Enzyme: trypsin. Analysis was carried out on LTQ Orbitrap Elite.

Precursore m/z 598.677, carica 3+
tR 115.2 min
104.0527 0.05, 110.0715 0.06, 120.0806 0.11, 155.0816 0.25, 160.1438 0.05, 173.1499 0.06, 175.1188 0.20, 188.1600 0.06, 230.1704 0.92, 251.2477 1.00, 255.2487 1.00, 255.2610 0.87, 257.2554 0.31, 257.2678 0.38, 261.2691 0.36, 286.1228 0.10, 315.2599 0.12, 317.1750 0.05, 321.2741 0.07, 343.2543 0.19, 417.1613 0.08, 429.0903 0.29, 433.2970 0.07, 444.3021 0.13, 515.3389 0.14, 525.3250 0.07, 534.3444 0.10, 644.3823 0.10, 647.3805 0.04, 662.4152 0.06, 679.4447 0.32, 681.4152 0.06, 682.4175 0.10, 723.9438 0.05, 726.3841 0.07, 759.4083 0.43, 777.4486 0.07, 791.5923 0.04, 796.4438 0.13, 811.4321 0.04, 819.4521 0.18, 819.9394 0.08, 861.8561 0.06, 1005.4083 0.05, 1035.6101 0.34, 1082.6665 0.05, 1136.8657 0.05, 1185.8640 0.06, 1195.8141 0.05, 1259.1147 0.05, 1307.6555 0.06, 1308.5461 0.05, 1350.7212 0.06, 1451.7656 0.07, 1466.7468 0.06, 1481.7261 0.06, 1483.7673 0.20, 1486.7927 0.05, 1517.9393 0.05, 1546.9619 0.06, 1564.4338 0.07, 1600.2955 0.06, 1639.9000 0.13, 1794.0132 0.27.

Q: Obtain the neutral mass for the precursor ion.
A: 1793.009 Da, calculated as (m/z − 1.00728) × 3.

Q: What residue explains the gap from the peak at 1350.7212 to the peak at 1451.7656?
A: Subtraction gives 101.0444, which matches the residue mass of threonine (T) (101.0477).

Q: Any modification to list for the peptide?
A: Yes, list a TMT 6/10/11-plex tag on the N-terminus and a TMT 6/10/11-plex tag on K9.

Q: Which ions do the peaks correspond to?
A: 120.0806 imm F, 175.1188 y(1), 230.1704 cleaved tag, 315.2599 a(1), 343.2543 b(1), 417.1613 TAED internal, 444.3021 b(2), 515.3389 b(3), 644.3823 b(4), 662.4152 y(3)-17, 679.4447 y(3), 726.3841 y(10)(2+), 759.4083 b(5), 777.4486 y(4)-17, 1035.6101 y(6), 1350.7212 y(9), 1451.7656 y(10), 1794.0132 parent

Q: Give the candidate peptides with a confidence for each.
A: [+229.1629]-ITAEDLQDK[+229.1629]FR
Est. probability: 99%

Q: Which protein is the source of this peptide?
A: Prune exopolyphosphatase (A0A3Q2CWS8), residues 407 to 417 (other genes whose proteins hold it: 5).

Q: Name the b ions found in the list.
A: b1, b2, b3, b4 and b5.

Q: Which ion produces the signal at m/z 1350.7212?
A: Identity of m/z 1350.7212: y(9) - the last 9 residues (AEDLQDKFR), charge 1+.